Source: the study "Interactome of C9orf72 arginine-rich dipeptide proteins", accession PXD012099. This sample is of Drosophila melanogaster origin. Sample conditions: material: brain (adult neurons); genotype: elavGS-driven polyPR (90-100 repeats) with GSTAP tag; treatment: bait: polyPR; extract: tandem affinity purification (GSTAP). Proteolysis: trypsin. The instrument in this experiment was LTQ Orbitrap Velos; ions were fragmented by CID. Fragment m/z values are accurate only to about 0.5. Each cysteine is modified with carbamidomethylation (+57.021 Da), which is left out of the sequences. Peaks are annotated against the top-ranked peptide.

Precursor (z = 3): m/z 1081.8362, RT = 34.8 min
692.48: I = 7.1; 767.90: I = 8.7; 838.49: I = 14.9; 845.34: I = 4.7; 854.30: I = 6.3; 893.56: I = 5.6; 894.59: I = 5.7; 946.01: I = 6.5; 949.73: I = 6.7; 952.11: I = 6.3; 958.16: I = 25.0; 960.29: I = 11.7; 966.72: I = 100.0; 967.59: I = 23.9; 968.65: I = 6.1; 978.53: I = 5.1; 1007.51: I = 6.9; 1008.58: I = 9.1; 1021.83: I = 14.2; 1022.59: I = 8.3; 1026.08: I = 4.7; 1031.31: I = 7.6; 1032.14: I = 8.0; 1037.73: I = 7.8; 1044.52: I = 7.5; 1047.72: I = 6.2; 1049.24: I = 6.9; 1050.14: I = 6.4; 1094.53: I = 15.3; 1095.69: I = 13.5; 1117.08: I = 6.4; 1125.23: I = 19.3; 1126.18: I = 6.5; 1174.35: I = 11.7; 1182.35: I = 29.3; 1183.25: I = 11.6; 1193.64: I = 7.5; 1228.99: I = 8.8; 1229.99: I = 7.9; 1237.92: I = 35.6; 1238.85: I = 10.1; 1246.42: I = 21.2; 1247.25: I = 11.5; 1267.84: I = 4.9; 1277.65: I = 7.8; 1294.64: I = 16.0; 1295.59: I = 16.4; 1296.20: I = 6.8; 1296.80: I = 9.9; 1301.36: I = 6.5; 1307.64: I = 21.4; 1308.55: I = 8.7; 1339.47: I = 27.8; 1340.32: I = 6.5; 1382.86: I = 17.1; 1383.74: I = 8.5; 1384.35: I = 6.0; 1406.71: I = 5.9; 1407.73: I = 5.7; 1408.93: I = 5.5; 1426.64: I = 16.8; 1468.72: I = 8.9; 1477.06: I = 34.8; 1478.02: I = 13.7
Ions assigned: 966.72: y19 2+ | 1477.06: y29 2+ | 1182.35: y23 2+ | 1339.47: y26 2+ | 1307.64: y13 | 1246.42: y24 2+ | 1125.23: y22 2+ | 1382.86: y27 2+ | 1426.64: y28 2+ | 1295.59: y25 2+ or b12-NH3 | 1294.64: b12-H2O | 1094.53: y11 | 1308.55: y13 13C | 767.90: y15 2+ | 1193.64: y12 | 692.48: y7 | 1007.51: y10 | 1406.71: y14 | 1407.73: y14 13C | 893.56: y9 | 1026.08: b19 2+
Sequences that fit:
1) QYTSSSVQNTSEPQGDKVNVSNSNSSGISNK - 99%
Molecular formula: C130H211N41O56
Calculated mass: 3242.4923 Da
Precursor error: -1.7 ppm
Explained intensity: 49%
Cleavages seen: 16 of 30
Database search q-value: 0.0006
Protein: Bent, isoform F (bt, D1YSG0)
Position in protein: 8566-8596
Precursor neutral mass: 3242.487 Da